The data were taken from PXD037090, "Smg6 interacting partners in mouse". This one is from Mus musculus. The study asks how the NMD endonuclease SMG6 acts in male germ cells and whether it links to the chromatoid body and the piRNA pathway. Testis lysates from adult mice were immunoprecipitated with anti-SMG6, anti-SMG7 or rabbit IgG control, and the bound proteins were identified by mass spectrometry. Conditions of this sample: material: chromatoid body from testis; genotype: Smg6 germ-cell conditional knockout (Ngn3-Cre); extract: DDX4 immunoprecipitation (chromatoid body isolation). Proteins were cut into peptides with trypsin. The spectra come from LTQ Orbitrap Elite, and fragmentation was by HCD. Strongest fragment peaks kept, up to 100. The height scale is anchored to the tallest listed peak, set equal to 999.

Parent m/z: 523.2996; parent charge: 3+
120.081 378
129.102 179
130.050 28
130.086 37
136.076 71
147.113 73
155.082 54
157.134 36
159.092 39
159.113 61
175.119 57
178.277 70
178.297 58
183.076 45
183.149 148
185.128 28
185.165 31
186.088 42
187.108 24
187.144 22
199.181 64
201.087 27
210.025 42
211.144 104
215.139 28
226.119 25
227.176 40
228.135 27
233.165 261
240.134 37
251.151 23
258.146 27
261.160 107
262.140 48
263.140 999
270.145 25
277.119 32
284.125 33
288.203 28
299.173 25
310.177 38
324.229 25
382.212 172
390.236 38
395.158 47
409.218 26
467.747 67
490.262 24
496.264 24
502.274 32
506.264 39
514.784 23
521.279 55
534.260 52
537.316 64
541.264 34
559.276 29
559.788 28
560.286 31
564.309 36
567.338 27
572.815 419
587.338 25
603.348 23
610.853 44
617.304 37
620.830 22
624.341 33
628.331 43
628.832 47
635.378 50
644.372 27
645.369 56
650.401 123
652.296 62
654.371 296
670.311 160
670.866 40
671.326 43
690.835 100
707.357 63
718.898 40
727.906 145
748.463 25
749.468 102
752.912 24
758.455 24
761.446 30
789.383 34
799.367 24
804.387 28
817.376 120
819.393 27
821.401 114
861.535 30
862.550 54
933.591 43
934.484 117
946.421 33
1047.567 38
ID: IFSSAEALVLSFRK
Match confidence: firm
Close rivals: none found
Modified residues: none
Formula: C73H118N18O20
Calculated mass: 1566.8770 Da
Bond coverage: 11 of 13
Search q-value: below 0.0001
Species: Mus musculus
Order taken from the database: S11-R13
Peak labels: 147.113 [y1], 537.316 [y4], 650.401 [y5], 749.468 [y6], 862.550 [y7], 933.591 [y8], 567.338 [y10^2], 610.853 [y11^2], 654.371 [y12^2], 727.906 [y13^2], 261.160 [b2], 506.264 [b5], 129.102 [y1-18], 130.086 [y1-17], 645.369 [y12-18^2], 718.898 [y13-18^2], 233.165 [a2], 120.081 [imm F]